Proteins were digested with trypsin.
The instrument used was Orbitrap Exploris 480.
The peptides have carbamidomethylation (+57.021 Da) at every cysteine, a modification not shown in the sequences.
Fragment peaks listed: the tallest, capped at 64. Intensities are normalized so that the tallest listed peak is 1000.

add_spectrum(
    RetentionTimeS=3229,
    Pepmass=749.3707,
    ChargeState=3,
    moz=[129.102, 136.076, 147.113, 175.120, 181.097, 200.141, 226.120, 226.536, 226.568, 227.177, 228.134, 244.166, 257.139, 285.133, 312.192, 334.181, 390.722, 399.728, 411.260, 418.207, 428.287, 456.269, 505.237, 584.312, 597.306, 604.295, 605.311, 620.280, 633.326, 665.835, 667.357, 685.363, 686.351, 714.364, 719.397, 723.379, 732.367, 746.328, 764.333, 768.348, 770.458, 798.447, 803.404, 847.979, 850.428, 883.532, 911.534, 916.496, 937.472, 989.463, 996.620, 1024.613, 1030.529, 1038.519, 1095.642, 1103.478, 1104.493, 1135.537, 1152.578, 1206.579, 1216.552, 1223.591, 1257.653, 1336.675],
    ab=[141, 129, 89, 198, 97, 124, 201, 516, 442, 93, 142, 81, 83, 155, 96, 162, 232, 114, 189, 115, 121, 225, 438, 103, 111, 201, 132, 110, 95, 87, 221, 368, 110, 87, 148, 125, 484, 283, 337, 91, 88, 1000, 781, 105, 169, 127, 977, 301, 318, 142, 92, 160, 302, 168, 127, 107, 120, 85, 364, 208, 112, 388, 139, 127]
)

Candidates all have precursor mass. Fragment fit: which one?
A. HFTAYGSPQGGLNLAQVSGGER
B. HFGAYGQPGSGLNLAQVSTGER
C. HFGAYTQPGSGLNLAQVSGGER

Best fit: A
A count of matched b and y ions gives 16 for A, 3 for B and 12 for C.

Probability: 99%
Fragment assignments:
m/z 136.08: Y immonium
m/z 175.12: y1
m/z 181.10: y3^2
m/z 228.13: internal GGL
m/z 257.14: a2
m/z 285.13: b2
m/z 418.21: y4
m/z 505.24: y5
m/z 604.30: y6
m/z 620.28: b5
m/z 714.36: y7-H2O
m/z 732.37: y7
m/z 746.33: b7-H2O
m/z 764.33: b7
m/z 803.40: y8
m/z 916.50: y9
m/z 989.46: b9
m/z 1030.53: y10
m/z 1103.48: b11
m/z 1216.55: b12
m/z 1257.65: y13
Apparently also in the isolation window: RLENATILIANTSMDTDKIK, charge 3, m/z 749.74; its peaks: y1 147.11, b5 584.31, b6 685.36, y6 719.40, b7 798.45, b8 911.53, y8 937.47, b9 1024.61, y9 1038.52, y11 1223.59, y12 1336.68